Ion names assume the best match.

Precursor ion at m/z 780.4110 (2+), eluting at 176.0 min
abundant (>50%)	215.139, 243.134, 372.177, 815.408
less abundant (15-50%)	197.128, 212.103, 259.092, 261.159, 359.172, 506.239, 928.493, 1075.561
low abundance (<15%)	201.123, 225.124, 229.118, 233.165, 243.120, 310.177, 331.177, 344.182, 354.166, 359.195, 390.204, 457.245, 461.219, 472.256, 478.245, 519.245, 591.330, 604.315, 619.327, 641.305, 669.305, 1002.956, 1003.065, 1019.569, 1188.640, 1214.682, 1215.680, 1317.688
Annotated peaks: 310.177 (y2 +YK), 457.245 (y3 +F), 604.315 (y4 +F), 815.408 (y6 +PN), 928.493 (y7 +L), 1075.561 (y8 +F), 1188.640 (y9 +I), 1317.688 (y10 +E), 243.134 (b2 +LE), 372.177 (b3 +E), 225.124 (b2-H2O), 354.166 (b3-H2O), 215.139 (a2), 344.182 (a3), 212.103 (int(PN)), 233.165 (int(IF-CO)), 259.092 (int(EE)), 261.159 (int(IF)), 359.172 (int(PNF)), 390.204 (int(EIF)), 472.256 (int(FLPN)), 506.239 (int(PNFF)), 519.245 (int(EEIF)), 669.305 (int(PNFFY))
Sequences that fit:
#1 LEEIFLPNFFYK | 0.99
Mods: none
Calculated mass: 1558.8072 Da
Mass error: +0.2 ppm
Stretches of unproven order: L1-E2, P7-N8, Y11-K12

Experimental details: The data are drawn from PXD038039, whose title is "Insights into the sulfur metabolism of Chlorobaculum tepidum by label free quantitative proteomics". The sample was obtained from Chlorobaculum tepidum TLS. Recorded for this sample: material: whole cell lysate; time: 40 hours post incubation. Cleaved with trypsin. Fragmentation: HCD.